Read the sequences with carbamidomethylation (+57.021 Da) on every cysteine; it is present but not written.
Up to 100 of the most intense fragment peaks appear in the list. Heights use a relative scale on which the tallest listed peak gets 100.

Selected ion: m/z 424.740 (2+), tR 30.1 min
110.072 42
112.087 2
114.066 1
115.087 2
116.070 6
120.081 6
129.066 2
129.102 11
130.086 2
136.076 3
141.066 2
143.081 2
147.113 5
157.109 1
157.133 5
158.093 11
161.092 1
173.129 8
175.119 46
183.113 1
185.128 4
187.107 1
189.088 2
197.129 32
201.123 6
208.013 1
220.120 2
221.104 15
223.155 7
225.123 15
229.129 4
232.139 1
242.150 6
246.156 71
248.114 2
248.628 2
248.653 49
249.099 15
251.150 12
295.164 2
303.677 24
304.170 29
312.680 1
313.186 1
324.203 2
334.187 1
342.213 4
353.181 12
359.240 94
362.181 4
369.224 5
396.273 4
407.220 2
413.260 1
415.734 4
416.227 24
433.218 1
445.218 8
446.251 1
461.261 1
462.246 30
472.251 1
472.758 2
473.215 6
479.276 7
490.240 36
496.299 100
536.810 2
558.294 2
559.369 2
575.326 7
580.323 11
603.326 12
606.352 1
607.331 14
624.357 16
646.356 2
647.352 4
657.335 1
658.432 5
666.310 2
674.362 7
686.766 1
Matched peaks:
175.119	y1
246.156	y2
359.240	y3
496.299	y4
248.653	y4++
624.357	y5
312.680	y5++
369.224	y6++
225.123	b2
353.181	b3
490.240	b4
603.326	b5
674.362	b6
157.109	y1-H2O
158.093	y1-NH3
229.129	y2-NH3
342.213	y3-NH3
479.276	y4-NH3
607.331	y5-NH3
304.170	y5-NH3++
473.215	b4-NH3
657.335	b6-NH3
197.129	a2
462.246	a4
575.326	a5
415.734	precursor-H2O++
416.227	precursor-NH3++
157.133	int LA-CO
185.128	int LA
223.155	int HL-CO
242.150	int LQ
251.150	int HL
110.072	Imm-H
112.087	Imm-R-NH3
Best match: (-17.03)-QLQHLAR, very strong, 99%
Chemical formula: C37H61N13O10; Calculated mass: 847.4664 Da; Matched intensity: 79%; Bonds covered: 6 of 6; Protein: Ankyrin repeat and SOCS box protein 16 (ASB16, Q96NS5); Location: 410-416; Taxon: Homo sapiens; Observed mass: 847.465 Da; Residues the ladder does not order: none

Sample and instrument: The sample originates from Homo sapiens. Digestion of the proteins employed trypsin. MS/MS fragmentation: HCD.